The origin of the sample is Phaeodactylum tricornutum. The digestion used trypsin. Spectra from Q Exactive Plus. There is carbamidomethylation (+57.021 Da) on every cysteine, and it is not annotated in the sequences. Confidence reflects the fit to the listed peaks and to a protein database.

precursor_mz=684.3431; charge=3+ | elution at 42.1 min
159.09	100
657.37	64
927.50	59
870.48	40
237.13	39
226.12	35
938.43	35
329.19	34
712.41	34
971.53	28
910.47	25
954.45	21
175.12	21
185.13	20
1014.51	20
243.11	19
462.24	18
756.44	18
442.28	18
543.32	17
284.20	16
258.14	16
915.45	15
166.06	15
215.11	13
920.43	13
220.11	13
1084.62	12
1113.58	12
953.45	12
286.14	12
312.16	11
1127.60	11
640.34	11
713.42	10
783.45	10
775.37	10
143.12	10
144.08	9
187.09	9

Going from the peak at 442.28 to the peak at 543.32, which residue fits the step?
Peak-to-peak difference 101.04; matches threonine (T), residue mass 101.05.

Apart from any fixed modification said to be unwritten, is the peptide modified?
No.

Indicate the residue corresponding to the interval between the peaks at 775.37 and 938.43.
The gap amounts to 163.06; the matching residue is tyrosine (Y) at residue mass 163.06.

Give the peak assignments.
175.12: y1, 329.19: y3, 442.28: y4, 543.32: y5, 657.37: y6, 756.44: y7, 870.48: y8, 927.50: y9, 1113.58: y10, 237.13: b2, 462.24: b4, 775.37: b7, 938.43: b8, 312.16: y3-17, 640.34: y6-17, 910.47: y9-17, 920.43: b8-18, 226.12: internal PQ, 159.09: imm. W

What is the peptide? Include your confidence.
VHPQPESYWGNVNTIGPR (99%)

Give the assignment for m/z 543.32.
The ion at m/z 543.32 is y5, corresponding to the last 5 residues (TIGPR), charge 1+.

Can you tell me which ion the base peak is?
m/z 159.09: imm. W, the immonium ion of tryptophan.